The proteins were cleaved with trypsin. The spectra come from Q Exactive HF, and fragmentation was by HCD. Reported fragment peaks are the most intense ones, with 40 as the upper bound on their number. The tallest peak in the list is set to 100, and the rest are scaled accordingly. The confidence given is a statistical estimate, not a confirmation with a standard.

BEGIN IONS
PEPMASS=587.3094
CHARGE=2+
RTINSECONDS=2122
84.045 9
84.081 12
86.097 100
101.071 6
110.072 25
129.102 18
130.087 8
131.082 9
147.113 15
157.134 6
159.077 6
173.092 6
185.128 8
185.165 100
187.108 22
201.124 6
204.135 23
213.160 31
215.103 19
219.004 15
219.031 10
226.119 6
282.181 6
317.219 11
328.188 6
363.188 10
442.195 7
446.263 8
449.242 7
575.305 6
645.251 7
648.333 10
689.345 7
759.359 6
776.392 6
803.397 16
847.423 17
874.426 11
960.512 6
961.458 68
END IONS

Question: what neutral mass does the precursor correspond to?
The value is 1172.604 Da, the product of (m/z − 1.00728) and 2.

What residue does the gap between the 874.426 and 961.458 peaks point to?
A residue mass of 87.032, that of serine (S), matches the observed gap of 87.032.

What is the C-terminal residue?
Lysine, written K.

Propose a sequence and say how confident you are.
#1 VLSANNEEIGK	0.99

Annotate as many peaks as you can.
{"185.165": "a2", "86.097": "imm L/I", "961.458": "y9", "213.160": "b2", "204.135": "y2", "187.108": "y2-NH3", "129.102": "y1-H2O", "803.397": "y7", "147.113": "y1", "84.081": "imm K-NH3", "874.426": "y8", "317.219": "y3", "131.082": "SA-CO internal", "84.045": "imm E-H2O", "130.087": "y1-NH3", "446.263": "y4", "689.345": "y6", "159.077": "SA internal", "201.124": "LS internal", "575.305": "y5", "282.181": "b3-H2O"}

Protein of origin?
Phospholipid scramblase (scramb2, Q9VZW1), residues 204 to 214.

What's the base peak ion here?
The m/z 185.165 peak is a2, meaning the first 2 residues (VL), charge 1+, minus CO.

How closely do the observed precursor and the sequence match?
The deviation from the calculated m/z of 587.3091 is +0.5 ppm.

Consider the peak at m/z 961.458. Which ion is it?
The m/z 961.458 peak is y9, meaning the last 9 residues (SANNEEIGK), charge 1+.